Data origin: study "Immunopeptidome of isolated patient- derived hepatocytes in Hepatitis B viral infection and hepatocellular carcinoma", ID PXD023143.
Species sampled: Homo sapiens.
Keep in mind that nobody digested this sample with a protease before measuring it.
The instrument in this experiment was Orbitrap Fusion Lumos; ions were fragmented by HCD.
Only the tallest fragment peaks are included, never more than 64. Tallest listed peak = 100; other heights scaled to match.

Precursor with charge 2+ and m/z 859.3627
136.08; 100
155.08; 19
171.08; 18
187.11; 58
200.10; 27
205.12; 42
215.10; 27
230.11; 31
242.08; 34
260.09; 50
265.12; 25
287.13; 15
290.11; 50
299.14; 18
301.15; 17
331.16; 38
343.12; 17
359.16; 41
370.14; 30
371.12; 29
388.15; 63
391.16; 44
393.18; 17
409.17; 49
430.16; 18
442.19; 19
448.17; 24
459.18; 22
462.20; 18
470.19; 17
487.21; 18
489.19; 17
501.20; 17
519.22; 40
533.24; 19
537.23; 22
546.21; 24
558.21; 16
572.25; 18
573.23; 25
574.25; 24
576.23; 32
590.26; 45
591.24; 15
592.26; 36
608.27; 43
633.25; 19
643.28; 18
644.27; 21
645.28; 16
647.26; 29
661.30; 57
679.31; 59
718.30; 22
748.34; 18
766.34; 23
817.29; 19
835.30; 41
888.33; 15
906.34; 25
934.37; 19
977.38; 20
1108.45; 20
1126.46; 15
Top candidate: GSYTQAASSDSAQGSDVS
Match confidence: good, 90%
Modifications: none | Protein match: HLA class I histocompatibility antigen, A alpha chain (HLA-A, P04439) | Position in protein: 342-359 | Precursor neutral mass: 1716.711 Da | Residues the ladder does not order: G1-T4, S9-A12, Q13-D16, V17-S18
Peak annotations: y2 (205.12), y6 (592.26), b4 (409.17), b5 (537.23), b6 (608.27), b7 (679.31), b8 (766.34), b12 (1126.46), y2-H2O (187.11), y6-H2O (574.25), y7-H2O (645.28), y10-H2O (934.37), b3-H2O (290.11), b4-H2O (391.16), b5-H2O (519.22), b6-H2O (590.26), b6-NH3 (591.24), b7-H2O (661.30), b12-H2O (1108.45), int QA (200.10), int DV (215.10), int TQ (230.11), int GSD-H2O (242.08), int GSD (260.09), int YT (265.12), int SAQ (287.13), int TQA (301.15), int GSDV (359.16), int QGSD (388.15), int YTQ (393.18), imm. Y (136.08)